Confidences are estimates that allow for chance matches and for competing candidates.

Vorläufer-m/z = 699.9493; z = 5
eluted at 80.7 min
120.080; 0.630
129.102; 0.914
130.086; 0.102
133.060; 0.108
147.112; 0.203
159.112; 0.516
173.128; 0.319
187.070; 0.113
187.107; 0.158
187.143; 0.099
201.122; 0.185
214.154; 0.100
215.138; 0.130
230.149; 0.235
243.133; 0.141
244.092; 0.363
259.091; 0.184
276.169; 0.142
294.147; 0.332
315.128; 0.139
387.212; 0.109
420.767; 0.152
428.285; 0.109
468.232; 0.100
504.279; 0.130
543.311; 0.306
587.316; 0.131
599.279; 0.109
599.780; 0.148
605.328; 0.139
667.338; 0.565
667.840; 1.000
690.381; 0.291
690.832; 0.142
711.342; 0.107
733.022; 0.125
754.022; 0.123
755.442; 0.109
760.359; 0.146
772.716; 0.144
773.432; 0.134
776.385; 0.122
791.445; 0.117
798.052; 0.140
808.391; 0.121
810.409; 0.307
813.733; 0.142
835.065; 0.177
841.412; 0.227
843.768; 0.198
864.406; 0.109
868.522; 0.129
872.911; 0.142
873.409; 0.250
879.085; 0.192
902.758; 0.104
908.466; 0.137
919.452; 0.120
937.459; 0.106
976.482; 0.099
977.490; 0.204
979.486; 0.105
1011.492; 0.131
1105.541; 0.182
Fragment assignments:
m/z 147.112: y1
m/z 294.147: y2
m/z 468.232: y8²⁺
m/z 599.279: y10²⁺
m/z 808.391: y14²⁺
m/z 872.911: y15²⁺
m/z 187.107: b2
m/z 428.285: b4
m/z 543.311: b5
m/z 690.381: b6
m/z 977.490: b9
m/z 1105.541: b10
m/z 976.482: b17²⁺
m/z 129.102: y1-H2O
m/z 130.086: y1-NH3
m/z 230.149: y2-CH4SO
m/z 776.385: y14-CH4SO²⁺
m/z 387.212: b7-H2O²⁺
m/z 159.112: a2
m/z 315.128: int ADQ
m/z 504.279: int KIDF
m/z 120.080: immonium F
m/z 599.780: y10²⁺ isotope
m/z 873.409: y15²⁺ isotope
Best candidate: SVKIDFTADQIEEFKEAFSLFDRTPTGEM[Oxidation]K - probable
Bonds covered: 13 of 29
Taxon: Homo sapiens
Neutral mass: 3494.710 Da
Order not shown by the fragments: S1-V2, K3-I4, T7-D9, I11-K15, F18-L20, F21-D22, R23-E28

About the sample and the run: The origin of the sample is Homo sapiens. Experimental condition: clinical group: histologically normal; time: fetal; material: heart; extract: basic reversed-phase peptide fractionation; method: basic reversed-phase fractionation, LTQ Orbitrap Elite; fraction: 21. Protease for the digest: trypsin. Fragmented using HCD.